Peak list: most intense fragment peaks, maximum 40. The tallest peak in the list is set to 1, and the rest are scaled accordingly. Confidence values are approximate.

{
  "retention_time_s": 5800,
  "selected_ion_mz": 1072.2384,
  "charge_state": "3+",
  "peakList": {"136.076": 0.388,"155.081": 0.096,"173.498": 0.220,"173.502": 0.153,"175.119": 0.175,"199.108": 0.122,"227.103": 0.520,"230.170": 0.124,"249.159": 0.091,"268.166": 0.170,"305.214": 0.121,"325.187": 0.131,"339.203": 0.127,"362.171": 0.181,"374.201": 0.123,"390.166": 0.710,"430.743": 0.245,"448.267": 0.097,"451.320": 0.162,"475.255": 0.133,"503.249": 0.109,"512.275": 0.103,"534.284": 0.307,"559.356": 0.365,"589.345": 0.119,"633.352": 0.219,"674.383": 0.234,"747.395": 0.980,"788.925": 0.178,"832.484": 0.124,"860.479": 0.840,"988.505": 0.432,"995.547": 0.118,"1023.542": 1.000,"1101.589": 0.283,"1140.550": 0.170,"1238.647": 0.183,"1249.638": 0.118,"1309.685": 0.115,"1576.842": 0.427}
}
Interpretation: [TMTpro]-NDVNIYPEYILPGIAHLAQDDATIVR, 0.99
Formula: C139[13C]7H229N35[15N]2O44
Error: -1.9 ppm
Protein: Phosphoinositide 3-kinase regulatory subunit 4 (Pik3r4, P0C0R5)
Neutral mass: 3213.693 Da
What each peak is: 1023.54 b6, 747.40 b4, 860.48 b5, 390.17 int. YPE, 227.10 int. PE, 988.51 y9, 1576.84 y15, 136.08 imm(Y), 559.36 y5, 534.28 b2, 1101.59 y10, 674.38 y6, 633.35 b3, 1238.65 y11, 788.93 y15++, 175.12 y1, 268.17 int. LPG, 339.20 int. PGIA, 832.48 a5, 199.11 int. PE-CO, 305.21 whole tag, 589.35 int. PGIAHL, 995.55 a6, 1249.64 b8, 1309.69 y12, 503.25 int. IYPE, 155.08 int. PG

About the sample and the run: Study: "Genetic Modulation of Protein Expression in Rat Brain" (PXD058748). The biological material was derived from Rattus norvegicus. The sample: material: whole brain. Enzymatic digestion was performed using trypsin. Spectra from Orbitrap Fusion, fragmentation method HCD.